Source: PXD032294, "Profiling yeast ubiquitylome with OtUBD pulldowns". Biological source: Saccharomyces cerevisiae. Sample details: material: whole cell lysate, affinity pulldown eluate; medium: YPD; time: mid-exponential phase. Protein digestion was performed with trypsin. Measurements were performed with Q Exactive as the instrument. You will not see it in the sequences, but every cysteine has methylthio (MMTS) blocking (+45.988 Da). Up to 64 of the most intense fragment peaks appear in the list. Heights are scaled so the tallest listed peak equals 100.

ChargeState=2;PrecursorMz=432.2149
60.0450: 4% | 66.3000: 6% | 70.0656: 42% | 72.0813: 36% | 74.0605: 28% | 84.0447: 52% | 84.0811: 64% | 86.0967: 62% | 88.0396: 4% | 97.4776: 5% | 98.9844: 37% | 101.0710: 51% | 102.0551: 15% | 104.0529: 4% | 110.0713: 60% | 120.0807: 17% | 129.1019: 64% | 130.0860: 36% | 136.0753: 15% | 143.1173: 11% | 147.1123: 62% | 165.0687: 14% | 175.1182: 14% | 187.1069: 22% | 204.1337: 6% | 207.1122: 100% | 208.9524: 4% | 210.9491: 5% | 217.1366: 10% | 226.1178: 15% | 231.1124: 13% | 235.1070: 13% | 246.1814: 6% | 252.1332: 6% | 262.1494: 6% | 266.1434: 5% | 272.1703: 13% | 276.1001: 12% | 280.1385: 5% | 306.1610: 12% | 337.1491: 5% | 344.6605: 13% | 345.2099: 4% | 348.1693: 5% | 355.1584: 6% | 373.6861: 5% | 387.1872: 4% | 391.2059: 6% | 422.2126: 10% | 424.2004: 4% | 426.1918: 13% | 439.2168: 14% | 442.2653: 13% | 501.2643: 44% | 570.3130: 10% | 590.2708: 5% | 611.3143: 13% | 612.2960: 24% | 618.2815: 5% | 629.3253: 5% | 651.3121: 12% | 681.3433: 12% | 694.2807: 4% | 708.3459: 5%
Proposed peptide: SFQPQEK
Confidence: fairly confident
Modifications: none
Monoisotopic mass: 862.4185 Da
Error: -3.7 ppm
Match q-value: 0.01
Protein match: COMPASS component SWD2 (SWD2, P36104)
Position in protein: 19-25
Taxon: Saccharomyces cerevisiae
Precursor neutral mass: 862.415 Da
Peak assignments:
a1	60.0450
imm. P	70.0656
imm. E-H2O	84.0447
imm. K-NH3	84.0811
imm. Q	101.0710
imm. E	102.0551
imm. F	120.0807
y1-H2O	129.1019
y1-NH3	130.0860
y1	147.1123
a2	207.1122
b2	235.1070
y5-H2O^2	306.1610
PQE-H2O internal	337.1491
PQE internal	355.1584
y3-NH3	387.1872
y4	501.2643
y5-H2O	611.3143
y5-NH3	612.2960
y5	629.3253